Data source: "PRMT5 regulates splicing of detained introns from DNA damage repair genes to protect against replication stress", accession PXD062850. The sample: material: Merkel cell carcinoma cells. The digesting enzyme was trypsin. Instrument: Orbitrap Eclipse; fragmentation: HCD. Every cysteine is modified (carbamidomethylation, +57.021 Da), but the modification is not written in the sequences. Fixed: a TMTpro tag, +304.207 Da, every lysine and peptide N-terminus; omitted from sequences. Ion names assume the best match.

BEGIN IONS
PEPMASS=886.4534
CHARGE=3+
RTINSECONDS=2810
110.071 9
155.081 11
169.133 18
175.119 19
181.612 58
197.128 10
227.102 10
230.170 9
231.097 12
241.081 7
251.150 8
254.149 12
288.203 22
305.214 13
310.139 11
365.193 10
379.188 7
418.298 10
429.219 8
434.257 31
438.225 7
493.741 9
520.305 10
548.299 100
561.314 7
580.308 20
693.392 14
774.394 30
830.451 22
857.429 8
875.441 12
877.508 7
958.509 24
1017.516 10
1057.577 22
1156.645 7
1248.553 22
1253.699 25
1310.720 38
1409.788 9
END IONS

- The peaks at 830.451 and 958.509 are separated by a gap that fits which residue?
  The difference is 128.058, which corresponds to glutamine (Q), residue mass 128.059.

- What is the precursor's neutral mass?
  Neutral mass = 3 × (m/z − 1.00728) = 2656.338 Da.

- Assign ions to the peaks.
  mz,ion
548.299,b(2)
1310.720,y(11)
434.257,b(1)
774.394,b(4)
1253.699,y(10)
958.509,y(7)
1057.577,y(8)
1248.553,b(8)
288.203,y(2)
830.451,y(6)
580.308,y(4)
175.119,y(1)
169.133,int PV-CO
693.392,y(5)
305.214,cleaved tag
875.441,b(5)
231.097,int ET
254.149,int VGP
155.081,int GP
227.102,int PE
197.128,int PV
520.305,a(2)
365.193,int VQH
1409.788,y(12)
110.071,imm H
857.429,b(5)-H2O
251.150,int HI
561.314,int PVVQH
1156.645,y(9)

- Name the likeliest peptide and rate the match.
  1. ENPETEEDVGPVVQHIYELR (confidence 99%)

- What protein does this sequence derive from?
  Integrin alpha-V (ITGAV, P06756), residues 794 to 813.

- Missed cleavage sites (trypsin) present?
  Missed cleavages: none.

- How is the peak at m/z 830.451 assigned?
  m/z 830.451 represents y(6), namely the last 6 residues (HIYELR), charge 1+.